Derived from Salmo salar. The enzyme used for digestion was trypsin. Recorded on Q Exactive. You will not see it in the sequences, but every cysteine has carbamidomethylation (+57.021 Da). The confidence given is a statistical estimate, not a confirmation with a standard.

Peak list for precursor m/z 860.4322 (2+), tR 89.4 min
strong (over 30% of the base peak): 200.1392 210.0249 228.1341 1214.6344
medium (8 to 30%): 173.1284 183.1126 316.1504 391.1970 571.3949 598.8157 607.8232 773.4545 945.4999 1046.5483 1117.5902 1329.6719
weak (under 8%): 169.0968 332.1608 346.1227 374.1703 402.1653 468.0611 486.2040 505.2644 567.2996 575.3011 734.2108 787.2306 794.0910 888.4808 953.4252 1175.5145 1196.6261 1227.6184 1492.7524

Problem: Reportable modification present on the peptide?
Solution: No, none.

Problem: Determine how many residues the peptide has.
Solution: 16 residues in total.

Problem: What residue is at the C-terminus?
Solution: Arginine, R.

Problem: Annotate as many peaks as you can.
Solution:
| m/z | ion |
|---|---|
| 571.3949 | y5 |
| 773.4545 | y7 +SD |
| 888.4808 | y8 +D |
| 945.4999 | y9 +G |
| 1046.5483 | y10 +T |
| 1117.5902 | y11 +A |
| 1214.6344 | y12 +P |
| 607.8232 | y12^2 |
| 1329.6719 | y13 +D |
| 1492.7524 | y14 +Y |
| 228.1341 | b2 +NL |
| 391.1970 | b3 +Y |
| 1196.6261 | y12-H2O |
| 598.8157 | y12-H2O^2 |
| 374.1703 | b3-NH3 |
| 200.1392 | a2 |
| 169.0968 | internal PA |
| 316.1504 | internal SDI |

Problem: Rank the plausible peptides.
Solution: {"NLYDPATGDSDIALVR": "99%"}

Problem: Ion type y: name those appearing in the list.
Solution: y5, y7, y8, y9, y10, y11, y12, y13 and y14.

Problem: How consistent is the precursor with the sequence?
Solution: The calculated value is m/z 860.4310, and the resulting error is +1.3 ppm.

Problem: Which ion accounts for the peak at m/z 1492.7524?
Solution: Peak at m/z 1492.7524, assigned y14: the last 14 residues (YDPATGDSDIALVR), charge 1+.

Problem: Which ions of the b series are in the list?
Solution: b2 and b3.